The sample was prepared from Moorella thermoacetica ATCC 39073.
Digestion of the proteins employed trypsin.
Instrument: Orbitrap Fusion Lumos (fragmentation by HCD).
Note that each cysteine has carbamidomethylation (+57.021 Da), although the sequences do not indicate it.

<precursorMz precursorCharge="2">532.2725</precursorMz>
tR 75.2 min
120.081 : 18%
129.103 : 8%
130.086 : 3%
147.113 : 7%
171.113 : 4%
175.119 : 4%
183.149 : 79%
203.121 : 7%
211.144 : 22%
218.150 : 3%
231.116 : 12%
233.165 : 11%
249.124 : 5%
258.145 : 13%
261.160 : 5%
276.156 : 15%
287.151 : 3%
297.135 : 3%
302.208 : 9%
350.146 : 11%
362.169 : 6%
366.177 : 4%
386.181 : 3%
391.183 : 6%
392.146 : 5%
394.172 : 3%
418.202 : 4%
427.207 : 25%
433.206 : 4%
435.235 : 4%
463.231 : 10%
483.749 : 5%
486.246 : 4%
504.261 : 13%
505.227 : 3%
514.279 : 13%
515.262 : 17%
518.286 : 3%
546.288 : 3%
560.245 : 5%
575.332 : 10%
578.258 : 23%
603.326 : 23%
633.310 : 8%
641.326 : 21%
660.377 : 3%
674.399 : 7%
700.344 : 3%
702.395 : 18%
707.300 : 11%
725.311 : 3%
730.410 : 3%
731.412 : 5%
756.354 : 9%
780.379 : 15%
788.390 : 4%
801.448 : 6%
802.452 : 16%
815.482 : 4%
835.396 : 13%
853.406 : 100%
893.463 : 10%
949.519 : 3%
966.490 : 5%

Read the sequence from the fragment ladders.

The precursor, m/z 532.2725 with charge state 2+, has neutral mass 1062.530 Da.

Stepping through the y ions from the C-terminus, beginning from water plus a proton (19.018):
y1 147.113: +128.095 = K
y2 276.156: +129.043 = E
y3 391.183: +115.027 = D
y5 641.326: +250.143 = a gap, perhaps H + L/I
y6 756.354: +115.028 = D
y7 853.406: +97.052 = P
y8 966.490: +113.084 = L/I
What is left from the last y ion to MH+: 97.05 = P

b ladder, starting at 1.007 for a proton, read from the N-terminus:
b2 211.144: +210.137 = a gap, perhaps L/I + P
b? 788.390: +577.246 = a gap of unknown composition
Gap from the last b ion to MH+ - H2O: 257.14 = a gap, perhaps E + K, or R + T

The steps fix PLPD[250.143]DEK, where a mass stands for residues that they leave open. Any L could be I.

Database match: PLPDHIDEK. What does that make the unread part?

HI weighs 250.143, for the gap of 250.143.
Whole peptide: calculated 1062.535 Da, measured 1062.530.

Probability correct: 99%
Fragment ions:
* 147.113 = y1
* 276.156 = y2
* 391.183 = y3
* 641.326 = y5
* 756.354 = y6
* 853.406 = y7
* 427.207 = y7 2+
* 966.490 = y8
* 483.749 = y8 2+
* 211.144 = b2
* 788.390 = b7
* 129.103 = y1-H2O
* 130.086 = y1-NH3
* 258.145 = y2-H2O
* 835.396 = y7-H2O
* 418.202 = y7-H2O 2+
* 183.149 = a2
* 350.146 = int PDH
* 366.177 = int DHI
* 463.231 = int LPDH
* 578.258 = int PDHID
* 707.300 = int PDHIDE